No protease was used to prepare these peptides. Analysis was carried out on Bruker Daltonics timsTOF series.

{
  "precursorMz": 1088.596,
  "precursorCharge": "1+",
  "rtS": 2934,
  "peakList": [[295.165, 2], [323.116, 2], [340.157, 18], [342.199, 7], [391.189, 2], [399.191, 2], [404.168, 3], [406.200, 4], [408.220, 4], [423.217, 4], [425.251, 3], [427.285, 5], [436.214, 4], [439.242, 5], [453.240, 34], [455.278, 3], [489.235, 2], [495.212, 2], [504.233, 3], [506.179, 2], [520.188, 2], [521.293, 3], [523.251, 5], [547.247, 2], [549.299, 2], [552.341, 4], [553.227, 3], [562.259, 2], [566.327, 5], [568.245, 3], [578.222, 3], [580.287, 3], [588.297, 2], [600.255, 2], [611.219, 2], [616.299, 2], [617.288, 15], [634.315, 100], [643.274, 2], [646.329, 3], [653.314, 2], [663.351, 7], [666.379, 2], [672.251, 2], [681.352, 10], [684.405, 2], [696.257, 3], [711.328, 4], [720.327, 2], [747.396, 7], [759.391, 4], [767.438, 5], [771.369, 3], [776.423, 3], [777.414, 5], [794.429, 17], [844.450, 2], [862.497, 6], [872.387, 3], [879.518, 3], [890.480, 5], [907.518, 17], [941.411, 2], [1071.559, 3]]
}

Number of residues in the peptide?
Residue count: 9.

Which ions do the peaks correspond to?
y2 +LY (295.165), y3 +Q (423.217), y5 +PN (634.315), y6 +I (747.396), b3 +ILD (342.199), b4 +I (455.278), b5 +P (552.341), b6 +N (666.379), b7 +Q (794.429), b8 +L (907.518), y5-NH3 (617.288), b7-H2O (776.423), b7-NH3 (777.414), b8-NH3 (890.480), a4 (427.285), a8 (879.518), prec-NH3 (1071.559), int(PNQ) (340.157), int(IPNQ) (453.240)

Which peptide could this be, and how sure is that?
ILDIPNQLY
ID confidence: almost certain, 99%
Also possible: none